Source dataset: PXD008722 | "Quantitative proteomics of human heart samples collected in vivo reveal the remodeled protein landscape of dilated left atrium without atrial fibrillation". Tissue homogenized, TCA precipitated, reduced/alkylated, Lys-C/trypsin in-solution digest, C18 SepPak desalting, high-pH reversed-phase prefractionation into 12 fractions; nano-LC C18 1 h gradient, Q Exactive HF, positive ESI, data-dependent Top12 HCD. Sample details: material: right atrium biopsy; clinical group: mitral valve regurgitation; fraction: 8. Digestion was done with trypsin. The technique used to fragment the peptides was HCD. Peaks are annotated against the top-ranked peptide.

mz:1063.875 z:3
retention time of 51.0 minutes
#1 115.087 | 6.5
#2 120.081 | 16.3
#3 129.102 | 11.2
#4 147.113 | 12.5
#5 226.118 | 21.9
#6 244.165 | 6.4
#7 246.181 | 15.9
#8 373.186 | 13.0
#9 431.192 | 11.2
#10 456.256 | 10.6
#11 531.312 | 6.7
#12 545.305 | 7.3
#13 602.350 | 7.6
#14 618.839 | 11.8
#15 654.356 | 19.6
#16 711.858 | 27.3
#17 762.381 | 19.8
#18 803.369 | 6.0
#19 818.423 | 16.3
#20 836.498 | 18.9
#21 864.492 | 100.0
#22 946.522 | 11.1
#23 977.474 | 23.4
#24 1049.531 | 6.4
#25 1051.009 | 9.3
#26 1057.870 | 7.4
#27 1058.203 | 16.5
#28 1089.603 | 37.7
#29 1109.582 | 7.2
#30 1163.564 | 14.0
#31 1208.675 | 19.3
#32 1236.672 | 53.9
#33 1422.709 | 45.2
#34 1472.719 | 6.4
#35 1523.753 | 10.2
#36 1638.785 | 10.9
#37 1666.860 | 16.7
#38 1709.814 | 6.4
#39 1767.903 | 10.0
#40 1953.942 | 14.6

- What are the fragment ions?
  * 120.081 = b(2)-NH3++
* 129.102 = y(1)-H2O+
* 147.113 = y(1)+
* 226.118 = internal-PQ
* 246.181 = y(2)+
* 373.186 = internal-PQF
* 431.192 = internal-PFAD
* 456.256 = b(4)+
* 531.312 = y(5)+
* 545.305 = b(10)++
* 602.350 = y(6)+
* 618.839 = b(11)++
* 654.356 = b(6)+
* 711.858 = y(13)++
* 762.381 = y(14)++
* 818.423 = y(8)+
* 836.498 = a(8)+
* 864.492 = b(8)+
* 946.522 = y(9)+
* 977.474 = y(18)++
* 1051.009 = y(19)++
* 1057.870 = precursor-H2O+++
* 1058.203 = precursor-NH3+++
* 1089.603 = b(10)+
* 1109.582 = y(10)+
* 1163.564 = y(21)++
* 1208.675 = a(11)+
* 1236.672 = b(11)+
* 1422.709 = y(13)+
* 1472.719 = b(27)++
* 1523.753 = y(14)+
* 1638.785 = y(15)+
* 1666.860 = b(15)+
* 1709.814 = y(16)+
* 1767.903 = b(16)+
* 1953.942 = y(18)+

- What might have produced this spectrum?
  VRAEPTPLPQFPFADTPDTYKSEAGVEVK (0.99)

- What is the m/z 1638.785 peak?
  The ion at m/z 1638.785 is y(15)+, corresponding to the last 15 residues (DTPDTYKSEAGVEVK), charge 1+.

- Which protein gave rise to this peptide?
  Titin (TTN, Q8WZ42), residues 871 to 899.

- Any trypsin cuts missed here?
  After R2 and K21; 2 in total.